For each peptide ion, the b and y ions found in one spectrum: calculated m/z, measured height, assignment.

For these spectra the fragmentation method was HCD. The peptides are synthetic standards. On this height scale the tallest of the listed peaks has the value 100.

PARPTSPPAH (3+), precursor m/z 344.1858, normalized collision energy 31
m/z=156.077, I=100 (y1+)
m/z=163.103, I=3 (b3++)
m/z=169.097, I=5 (b2+)
m/z=211.113, I=15 (y4++)
m/z=227.114, I=8 (y2+)
m/z=262.153, I=6 (b5++)
m/z=305.669, I=12 (b6++)
m/z=324.167, I=24 (y3+)
m/z=325.198, I=11 (b3+)
m/z=353.680, I=2 (y7++)
m/z=354.195, I=19 (b7++)
m/z=402.722, I=3 (b8++)
m/z=421.219, I=27 (y4+)
m/z=431.730, I=3 (y8++)
m/z=467.249, I=25 (y9++)
m/z=508.251, I=4 (y5+)
m/z=523.299, I=7 (b5+)
m/z=610.331, I=29 (b6+)
m/z=706.352, I=2 (y7+)
m/z=707.383, I=5 (b7+)

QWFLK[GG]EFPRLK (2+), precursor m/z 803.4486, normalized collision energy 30
m/z=315.145, I=45 (b2+)
m/z=462.214, I=30 (b3+)
m/z=513.351, I=92 (y4+)
m/z=516.303, I=23 (y7++)
m/z=572.846, I=19 (y8++)
m/z=646.380, I=34 (y9++)
m/z=660.419, I=75 (y5+)
m/z=730.396, I=31 (b10++)
m/z=739.419, I=19 (y10++)
m/z=789.462, I=89 (y6+)
m/z=1031.600, I=100 (y7+)
m/z=1144.684, I=63 (y8+)
m/z=1291.752, I=86 (y9+)

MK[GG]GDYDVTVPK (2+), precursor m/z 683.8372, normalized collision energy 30
m/z=147.113, I=11 (y1+)
m/z=244.166, I=100 (y2+)
m/z=343.234, I=7 (y3+)
m/z=374.186, I=11 (b2+)
m/z=444.282, I=6 (y4+)
m/z=543.350, I=4 (y5+)
m/z=618.317, I=20 (y10++)
m/z=824.324, I=9 (b6+)
m/z=923.393, I=7 (b7+)
m/z=936.467, I=5 (y8+)
m/z=993.489, I=52 (y9+)
m/z=1024.440, I=7 (b8+)
m/z=1123.509, I=15 (b9+)

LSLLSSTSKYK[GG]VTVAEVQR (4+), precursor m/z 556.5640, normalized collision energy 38
m/z=175.119, I=25 (y1+)
m/z=201.123, I=67 (b2+)
m/z=303.178, I=11 (y2+)
m/z=314.207, I=15 (b3+)
m/z=402.246, I=37 (y3+)
m/z=531.289, I=41 (y4+)
m/z=602.326, I=100 (y5+)
m/z=701.394, I=48 (y6+)
m/z=702.403, I=12 (b7+)
m/z=717.907, I=8 (y11++)
m/z=761.423, I=10 (y12++)
m/z=761.927, I=7 (b13++)
m/z=802.442, I=70 (y7+)
m/z=811.947, I=5 (y13++)
m/z=855.463, I=12 (y14++)
m/z=898.979, I=22 (y15++)
m/z=901.510, I=44 (y8+)
m/z=955.521, I=8 (y16++)
m/z=1143.648, I=27 (y9+)
m/z=1306.711, I=26 (y10+)

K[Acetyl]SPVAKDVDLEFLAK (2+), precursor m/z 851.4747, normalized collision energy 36
m/z=147.113, I=60 (y1+)
m/z=218.150, I=93 (y2+)
m/z=258.145, I=100 (b2+)
m/z=331.234, I=46 (y3+)
m/z=355.198, I=43 (b3+)
m/z=454.266, I=30 (b4+)
m/z=478.302, I=60 (y4+)
m/z=491.764, I=7 (b9++)
m/z=525.303, I=16 (b5+)
m/z=548.306, I=4 (b10++)
m/z=589.327, I=17 (y10++)
m/z=607.345, I=20 (y5+)
m/z=624.845, I=13 (y11++)
m/z=720.429, I=35 (y6+)
m/z=722.906, I=25 (y13++)
m/z=766.422, I=5 (y14++)
m/z=768.425, I=7 (b7+)
m/z=835.456, I=19 (y7+)
m/z=934.524, I=31 (y8+)
m/z=982.520, I=39 (b9+)
m/z=1049.551, I=48 (y9+)
m/z=1177.646, I=38 (y10+)
m/z=1224.647, I=20 (b11+)
m/z=1248.683, I=59 (y11+)
m/z=1347.752, I=7 (y12+)
m/z=1444.805, I=17 (y13+)

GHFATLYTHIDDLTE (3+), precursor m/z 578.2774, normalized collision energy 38
m/z=148.060, I=70 (y1+)
m/z=195.088, I=100 (b2+)
m/z=249.108, I=22 (y2+)
m/z=314.166, I=1 (b6++)
m/z=342.156, I=37 (b3+)
m/z=413.193, I=8 (b4+)
m/z=514.241, I=5 (b5+)
m/z=514.751, I=7 (b9++)
m/z=571.293, I=2 (b10++)
m/z=627.325, I=6 (b6+)
m/z=628.807, I=2 (b11++)
m/z=686.320, I=10 (b12++)
m/z=790.388, I=3 (b7+)
m/z=838.402, I=2 (y14++)
m/z=891.436, I=4 (b8+)